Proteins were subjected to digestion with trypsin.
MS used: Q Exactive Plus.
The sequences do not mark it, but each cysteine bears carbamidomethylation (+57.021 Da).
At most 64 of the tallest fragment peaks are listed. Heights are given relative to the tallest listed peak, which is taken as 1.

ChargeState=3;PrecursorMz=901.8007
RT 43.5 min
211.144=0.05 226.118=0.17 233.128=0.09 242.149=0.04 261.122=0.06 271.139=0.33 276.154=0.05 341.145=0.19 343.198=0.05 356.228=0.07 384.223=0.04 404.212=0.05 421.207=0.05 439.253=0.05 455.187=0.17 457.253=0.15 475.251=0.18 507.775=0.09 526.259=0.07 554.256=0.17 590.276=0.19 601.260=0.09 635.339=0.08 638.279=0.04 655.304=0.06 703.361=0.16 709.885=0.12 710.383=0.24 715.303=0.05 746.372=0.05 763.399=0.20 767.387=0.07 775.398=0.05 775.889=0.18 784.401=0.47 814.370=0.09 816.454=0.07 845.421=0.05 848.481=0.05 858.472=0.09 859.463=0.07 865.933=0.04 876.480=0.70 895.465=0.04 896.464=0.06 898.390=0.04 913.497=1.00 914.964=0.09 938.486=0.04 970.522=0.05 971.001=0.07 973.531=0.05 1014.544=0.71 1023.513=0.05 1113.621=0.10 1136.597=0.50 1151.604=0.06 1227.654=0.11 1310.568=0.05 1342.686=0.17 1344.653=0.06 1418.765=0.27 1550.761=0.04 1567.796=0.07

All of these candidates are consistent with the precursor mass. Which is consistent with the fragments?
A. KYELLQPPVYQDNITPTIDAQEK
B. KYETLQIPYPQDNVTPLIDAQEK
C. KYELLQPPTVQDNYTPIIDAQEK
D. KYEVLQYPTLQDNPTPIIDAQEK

B, which is KYETLQIPYPQDNVTPLIDAQEK.

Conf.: confident
Peak assignments: 276.154 y2; 404.212 y3; 475.251 y4; 590.276 y5; 703.361 y6; 816.454 y7; 913.497 y8; 457.253 y8^2; 1014.544 y9; 507.775 y9^2; 1113.621 y10; 1227.654 y11; 1342.686 y12; 1567.796 y14; 784.401 y14^2; 865.933 y15^2; 971.001 y17^2; 421.207 b3; 635.339 b5; 763.399 b6; 876.480 b7; 973.531 b8; 1136.597 b9; 845.421 b14^2; 896.464 y8-NH3; 1550.761 y14-NH3; 775.398 y14-H2O^2; 775.889 y14-NH3^2; 746.372 b6-NH3; 858.472 b7-H2O; 859.463 b7-NH3; 848.481 a7; 211.144 int IP; 226.118 int PQ; 233.128 int PY-CO; 242.149 int LQ; 261.122 int PY; 341.145 int PQD; 343.198 int TLQ; 439.253 int PLID; 455.187 int PQDN; 554.256 int PQDNV; 601.260 int PYPQD; 655.304 int PQDNVT; 715.303 int PYPQDN